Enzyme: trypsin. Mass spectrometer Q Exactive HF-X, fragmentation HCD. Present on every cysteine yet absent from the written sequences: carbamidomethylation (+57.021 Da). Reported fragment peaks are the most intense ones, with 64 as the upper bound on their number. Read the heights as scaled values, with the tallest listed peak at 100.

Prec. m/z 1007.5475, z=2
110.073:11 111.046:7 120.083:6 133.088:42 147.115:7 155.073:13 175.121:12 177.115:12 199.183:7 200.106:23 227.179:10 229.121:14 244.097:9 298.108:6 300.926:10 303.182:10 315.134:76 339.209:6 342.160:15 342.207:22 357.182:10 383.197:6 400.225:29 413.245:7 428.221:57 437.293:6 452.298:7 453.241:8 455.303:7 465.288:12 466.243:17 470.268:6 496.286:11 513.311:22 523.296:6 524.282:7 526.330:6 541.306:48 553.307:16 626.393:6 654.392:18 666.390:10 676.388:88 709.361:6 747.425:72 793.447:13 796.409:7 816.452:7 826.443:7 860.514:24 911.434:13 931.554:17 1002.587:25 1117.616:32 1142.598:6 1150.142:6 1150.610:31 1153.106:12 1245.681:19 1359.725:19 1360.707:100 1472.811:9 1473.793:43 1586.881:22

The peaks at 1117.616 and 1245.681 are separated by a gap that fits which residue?
They sit 128.065 apart, and that matches glutamine (Q) (residue mass 128.059).

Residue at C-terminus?
Arginine, symbol R.

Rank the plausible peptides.
AQDILIN(deam)QDAAIAPIYQR
Estimated probability: 0.99

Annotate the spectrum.
175.121 -> y1, 303.182 -> y2, 466.243 -> y3, 676.388 -> y5, 747.425 -> y6, 860.514 -> y7, 931.554 -> y8, 1002.587 -> y9, 1117.616 -> y10, 1245.681 -> y11, 1360.707 -> y12, 1473.793 -> y13, 1586.881 -> y14, 200.106 -> b2, 315.134 -> b3, 428.221 -> b4, 541.306 -> b5, 654.392 -> b6, 298.108 -> b3-17, 523.296 -> b5-18, 524.282 -> b5-17, 400.225 -> a4, 513.311 -> a5, 626.393 -> a6, 199.183 -> int IL-28, 227.179 -> int IL, 229.121 -> int DI, 244.097 -> int QD, 342.207 -> int DIL, 357.182 -> int QDI, 470.268 -> int QDIL

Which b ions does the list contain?
b2, b3, b4, b5 and b6.

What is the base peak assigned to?
The signal at m/z 1360.707 is annotated y12: the last 12 residues (NQDAAIAPIYQR), charge 1+.

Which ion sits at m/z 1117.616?
The signal at m/z 1117.616 corresponds to y10, namely the last 10 residues (DAAIAPIYQR), charge 1+.